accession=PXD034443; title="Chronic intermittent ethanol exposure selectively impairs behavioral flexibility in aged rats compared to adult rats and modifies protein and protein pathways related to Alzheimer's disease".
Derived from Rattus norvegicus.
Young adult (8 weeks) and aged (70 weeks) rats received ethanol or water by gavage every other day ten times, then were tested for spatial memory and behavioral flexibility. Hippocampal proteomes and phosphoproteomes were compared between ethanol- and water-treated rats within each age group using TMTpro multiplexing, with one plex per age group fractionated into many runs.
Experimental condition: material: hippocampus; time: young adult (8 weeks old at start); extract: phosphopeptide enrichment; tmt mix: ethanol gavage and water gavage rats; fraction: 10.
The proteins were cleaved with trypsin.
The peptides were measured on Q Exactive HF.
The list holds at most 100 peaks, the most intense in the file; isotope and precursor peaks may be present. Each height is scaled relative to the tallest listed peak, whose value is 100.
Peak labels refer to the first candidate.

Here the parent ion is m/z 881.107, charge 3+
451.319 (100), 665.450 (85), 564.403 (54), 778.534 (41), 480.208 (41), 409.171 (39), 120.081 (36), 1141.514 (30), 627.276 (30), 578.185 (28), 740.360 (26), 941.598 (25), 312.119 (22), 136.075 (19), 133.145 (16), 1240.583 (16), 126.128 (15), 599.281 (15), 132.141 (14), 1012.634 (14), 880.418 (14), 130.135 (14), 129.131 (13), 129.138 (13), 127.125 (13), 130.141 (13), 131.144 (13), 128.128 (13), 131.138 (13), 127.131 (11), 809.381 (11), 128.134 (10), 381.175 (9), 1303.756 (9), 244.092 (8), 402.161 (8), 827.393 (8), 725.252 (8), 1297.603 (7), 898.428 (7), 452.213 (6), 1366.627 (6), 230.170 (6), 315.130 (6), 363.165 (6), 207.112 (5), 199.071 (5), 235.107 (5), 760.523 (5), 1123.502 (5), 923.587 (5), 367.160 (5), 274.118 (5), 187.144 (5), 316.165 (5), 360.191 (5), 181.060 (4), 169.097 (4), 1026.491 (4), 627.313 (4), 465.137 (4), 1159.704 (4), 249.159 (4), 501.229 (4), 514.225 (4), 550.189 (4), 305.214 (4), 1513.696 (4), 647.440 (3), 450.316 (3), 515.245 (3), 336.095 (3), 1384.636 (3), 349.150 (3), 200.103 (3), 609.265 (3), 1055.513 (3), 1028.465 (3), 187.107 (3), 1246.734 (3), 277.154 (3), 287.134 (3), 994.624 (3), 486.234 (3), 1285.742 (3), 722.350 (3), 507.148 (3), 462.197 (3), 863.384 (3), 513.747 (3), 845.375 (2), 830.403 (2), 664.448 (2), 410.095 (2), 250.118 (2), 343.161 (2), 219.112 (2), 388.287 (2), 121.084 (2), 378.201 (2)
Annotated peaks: immonium F (120.081); immonium F isotope (121.084); reporter (126.128); reporter (127.125); reporter (127.131); reporter (128.128); reporter (128.134); reporter (129.131); reporter (129.138); reporter (130.135); reporter (130.141); reporter (131.138); reporter (131.144); reporter (132.141); reporter (133.145); immonium Y (136.075); int(PA) (169.097); int(AQ) (200.103); int(SF-CO) (207.112); int(AF) (219.112); int(SF) (235.107); int(QD) (244.092); int(YL-CO) (249.159); int(YL) (277.154); int(SAQ) (287.134); tag ion (305.214); b(3)-H3PO4 (312.119); int(AQD) (315.130); int(PAF) (316.165); int(S(+79.97)PA) (336.095); int(QDV) (343.161); int(YLT-H2O) (360.191); int(GSFA) (363.165); int(YLT) (378.201); int(SAQD) (402.161); b(4)-H3PO4 (409.171); b(3) (410.095); y(1) (451.319); int(ES(+79.97)PA) (465.137); b(5)-H3PO4 (480.208); b(4) (507.148); a(5) (550.189); y(2) (564.403); b(5) (578.185); b(6)-H3PO4 (627.276); y(3)-H2O (647.440); y(3) (665.450); b(6) (725.252); b(7)-H3PO4 (740.360); y(4)-H2O (760.523); y(4) (778.534); b(8)-H3PO4 (827.393); b(9)-H3PO4 (898.428); y(5)-H2O (923.587); y(5) (941.598); y(6)-H2O (994.624); y(6) (1012.634); b(10)-H3PO4 (1026.491); b(11)-H3PO4 (1141.514); y(7) (1159.704); b(12)-H3PO4 (1240.583); y(8) (1246.734); y(9)-H2O (1285.742); b(13)-H3PO4 (1297.603); y(9) (1303.756); b(14)-H3PO4 (1384.636)
First choice: (+42.01)-AES(+79.97)PAFLSAQDVGSFAYLTIK(+304.21) 99%
Monoisotopic mass: 2640.3049 Da
Cleavages seen: 13 of 20
Observed mass: 2640.299 Da
Residues whose order the peaks leave open: A1-S3, L7-V12